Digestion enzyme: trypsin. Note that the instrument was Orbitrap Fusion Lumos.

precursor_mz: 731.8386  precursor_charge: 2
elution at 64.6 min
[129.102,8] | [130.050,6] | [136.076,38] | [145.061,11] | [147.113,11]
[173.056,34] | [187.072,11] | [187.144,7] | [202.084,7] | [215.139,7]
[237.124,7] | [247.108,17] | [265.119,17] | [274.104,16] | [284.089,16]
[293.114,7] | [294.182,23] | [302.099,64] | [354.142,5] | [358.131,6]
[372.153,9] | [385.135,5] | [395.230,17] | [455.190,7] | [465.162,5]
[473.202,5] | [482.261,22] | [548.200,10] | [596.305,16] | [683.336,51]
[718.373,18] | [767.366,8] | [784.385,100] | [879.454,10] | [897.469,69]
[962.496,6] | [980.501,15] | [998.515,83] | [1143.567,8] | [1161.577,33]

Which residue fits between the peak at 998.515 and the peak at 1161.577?
They sit 163.062 apart, and that matches tyrosine (Y) (residue mass 163.063).

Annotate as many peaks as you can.
147.113 -> y1 +K, 294.182 -> y2 +F, 395.230 -> y3 +T, 482.261 -> y4 +S, 596.305 -> y5 +N, 683.336 -> y6 +S, 784.385 -> y7 +T, 897.469 -> y8 +L, 998.515 -> y9 +T, 1161.577 -> y10 +Y, 173.056 -> b2 +DG, 302.099 -> b3 +E, 465.162 -> b4 +Y, 129.102 -> y1-H2O, 879.454 -> y8-H2O, 980.501 -> y9-H2O, 1143.567 -> y10-H2O, 284.089 -> b3-H2O, 548.200 -> b5-H2O, 145.061 -> a2, 274.104 -> a3, 187.072 -> int GE, 187.144 -> int TL-CO, 202.084 -> int SN, 215.139 -> int TL, 237.124 -> int YT-CO, 247.108 -> int YT-H2O, 265.119 -> int YT, 293.114 -> int EY, 136.076 -> Imm-Y

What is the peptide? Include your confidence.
{"DGEYTLTSNSTFK": "confident, 99%"}

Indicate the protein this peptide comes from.
Fatty acid-binding protein, muscle (g.21236, A0A1B6H228, Cuerna arida), residues 29 to 41 (not unique: other genes encoding it, 1).

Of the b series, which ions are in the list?
b2, b3 and b4.

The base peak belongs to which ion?
m/z 784.385 is y7: the last 7 residues (TSNSTFK), charge 1+.